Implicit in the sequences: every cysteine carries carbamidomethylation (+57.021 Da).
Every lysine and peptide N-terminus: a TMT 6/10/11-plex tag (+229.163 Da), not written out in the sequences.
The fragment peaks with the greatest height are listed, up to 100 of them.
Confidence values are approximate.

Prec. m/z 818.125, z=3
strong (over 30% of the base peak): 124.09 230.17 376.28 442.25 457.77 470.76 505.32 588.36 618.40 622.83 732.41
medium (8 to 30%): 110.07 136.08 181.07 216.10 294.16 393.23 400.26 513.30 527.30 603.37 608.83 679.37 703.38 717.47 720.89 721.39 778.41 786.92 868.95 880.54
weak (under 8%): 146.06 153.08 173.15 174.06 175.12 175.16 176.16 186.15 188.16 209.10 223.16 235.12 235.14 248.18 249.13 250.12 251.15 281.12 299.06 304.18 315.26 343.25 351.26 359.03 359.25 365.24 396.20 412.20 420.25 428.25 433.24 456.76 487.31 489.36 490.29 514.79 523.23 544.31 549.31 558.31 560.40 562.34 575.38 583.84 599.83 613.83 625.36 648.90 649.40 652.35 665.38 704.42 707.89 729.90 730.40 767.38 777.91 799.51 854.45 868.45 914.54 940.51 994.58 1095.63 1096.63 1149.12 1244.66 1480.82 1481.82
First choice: PKDDGGSEITNYVLEK, 99%
PTMs: only the fixed ones; Monoisotopic mass: 2451.3466 Da; Matched intensity: 47%; Bond coverage: 12 of 15; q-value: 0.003; Measured neutral mass: 2451.353 Da; Termini: one end was not made by the enzyme
Matched peaks: 376.28 is y1; 505.32 is y2; 618.40 is y3; 717.47 is y4; 880.54 is y5; 994.58 is y6; 1095.63 is y7; 799.51 is b3; 400.26 is b3^2; 914.54 is b4; 457.77 is b4^2; 514.79 is b6^2; 558.31 is b7^2; 1244.66 is b8; 622.83 is b8^2; 679.37 is b9^2; 729.90 is b10^2; 786.92 is b11^2; 868.45 is b12^2; 359.25 is y1-NH3; 487.31 is y2-H2O; 549.31 is b7-H2O^2; 613.83 is b8-H2O^2; 720.89 is b10-H2O^2; 777.91 is b11-H2O^2; 778.41 is b11-NH3^2; 216.10 is internal-TN; 136.08 is imm Y; 230.17 is cleaved tag; 721.39 is b10-H2O^2 M+1; 730.40 is b10^2 M+1; 868.95 is b12^2 M+1; 1096.63 is y7 M+1

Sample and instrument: The sample derives from Mus musculus. The sample: strain: C57BL/6 background; material: tibialis anterior muscle; health: mixed: healthy and Duchenne muscular dystrophy models; time: 16 weeks of age; multiplexed genotypes: wild type, mdx, mdx52 (3 mice each); fraction: IEF fraction 36. Protease: trypsin. Instrument: Q Exactive (fragmentation by HCD).